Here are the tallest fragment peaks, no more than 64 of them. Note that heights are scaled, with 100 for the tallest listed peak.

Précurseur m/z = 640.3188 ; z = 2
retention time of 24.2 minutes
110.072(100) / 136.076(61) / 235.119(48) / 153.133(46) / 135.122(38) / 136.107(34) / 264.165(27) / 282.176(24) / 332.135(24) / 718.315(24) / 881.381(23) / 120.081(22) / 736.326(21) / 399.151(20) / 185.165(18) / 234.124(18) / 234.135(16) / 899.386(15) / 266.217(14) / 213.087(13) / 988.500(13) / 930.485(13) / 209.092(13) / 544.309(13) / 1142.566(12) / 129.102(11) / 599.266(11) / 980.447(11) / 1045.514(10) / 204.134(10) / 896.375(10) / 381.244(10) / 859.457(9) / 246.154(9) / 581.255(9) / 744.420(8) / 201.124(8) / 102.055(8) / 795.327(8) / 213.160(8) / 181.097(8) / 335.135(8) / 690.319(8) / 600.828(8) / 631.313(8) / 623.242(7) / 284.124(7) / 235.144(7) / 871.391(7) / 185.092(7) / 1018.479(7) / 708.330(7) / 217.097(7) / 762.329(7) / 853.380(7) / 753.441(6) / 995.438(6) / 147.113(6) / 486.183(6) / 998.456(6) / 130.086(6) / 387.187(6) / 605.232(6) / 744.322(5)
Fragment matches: 153.133 y1 +K[+6.0201] | 282.176 y2 +E | 381.244 y3 +V | 544.309 y4 +Y | 744.420 y6 +SL | 859.457 y7 +D | 930.485 y8 +A | 1045.514 y9 +D | 1142.566 y10 +P | 235.119 b2 +HP | 623.242 b6 | 736.326 b7 +L | 899.386 b8 +Y | 998.456 b9 +V | 135.122 y1-H2O | 136.107 y1-NH3 | 264.165 y2-H2O | 332.135 b3-H2O | 605.232 b6-H2O | 718.315 b7-H2O | 881.381 b8-H2O | 980.447 b9-H2O | 708.330 a7 | 871.391 a8 | 631.313 prec-H2O^2 | 185.092 int. PD-CO | 201.124 int. SL | 213.087 int. PD | 284.124 int. PDA | 387.187 int. ADSL | 399.151 int. PDAD | 486.183 int. PDADS | 599.266 int. PDADSL | 102.055 imm(E) | 110.072 imm(H) | 136.076 imm(Y)
Candidate peptides:
1) HPDADSLYVEK[+6.0201] [99%]
Mods: a heavy SILAC label on K11
Intensity explained: 72%
Cleavages seen: 10 of 10
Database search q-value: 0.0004
Protein: Tyrosine--tRNA ligase, cytoplasmic (Yars1, Q91WQ3)
Protein positions: 381-391
Protein's organism: Mus musculus
Precursor neutral mass: 1278.623 Da
Order not shown by the fragments: none

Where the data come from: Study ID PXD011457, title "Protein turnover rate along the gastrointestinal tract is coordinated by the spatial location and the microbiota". The origin of the sample is Mus musculus. Sample details: treatment: germ-free. Digest: trypsin. Note that fragmentation was by HCD.